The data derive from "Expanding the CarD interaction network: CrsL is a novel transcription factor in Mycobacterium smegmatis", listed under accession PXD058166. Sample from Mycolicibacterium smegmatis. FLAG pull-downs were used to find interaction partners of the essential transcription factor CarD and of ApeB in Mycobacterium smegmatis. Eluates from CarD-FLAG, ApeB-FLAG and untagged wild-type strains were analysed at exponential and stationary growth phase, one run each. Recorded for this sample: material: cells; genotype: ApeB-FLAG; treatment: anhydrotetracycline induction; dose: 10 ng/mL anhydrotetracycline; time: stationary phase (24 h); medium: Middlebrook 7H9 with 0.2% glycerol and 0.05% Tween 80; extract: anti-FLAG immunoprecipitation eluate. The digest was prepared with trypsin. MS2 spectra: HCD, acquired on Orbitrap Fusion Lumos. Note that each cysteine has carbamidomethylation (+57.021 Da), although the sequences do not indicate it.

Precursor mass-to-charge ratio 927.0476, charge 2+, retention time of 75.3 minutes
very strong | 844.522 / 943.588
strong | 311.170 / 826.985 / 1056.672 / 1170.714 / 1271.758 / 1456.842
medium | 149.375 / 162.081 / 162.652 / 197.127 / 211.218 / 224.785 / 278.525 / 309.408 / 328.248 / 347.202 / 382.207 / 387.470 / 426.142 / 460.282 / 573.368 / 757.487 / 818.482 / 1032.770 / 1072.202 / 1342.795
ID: VTPVNATNLVSALLLTAR
Estimated confidence: very strong
PTMs: none | Protein match: Acyltransferase plsB1 (MSMEI_4586, I7FQL6) | Neutral mass: 1852.081 Da | Residues the ladder does not order: V1-T2, P3-V4, A12-L13, T16-R18
Fragment annotation: 347.202 y3+; 460.282 y4+; 573.368 y5+; 757.487 y7+; 844.522 y8+; 943.588 y9+; 1056.672 y10+; 1170.714 y11+; 1271.758 y12+; 1342.795 y13+; 1456.842 y14+; 826.985 y16++; 197.127 int PV; 311.170 int PVN; 382.207 int PVNA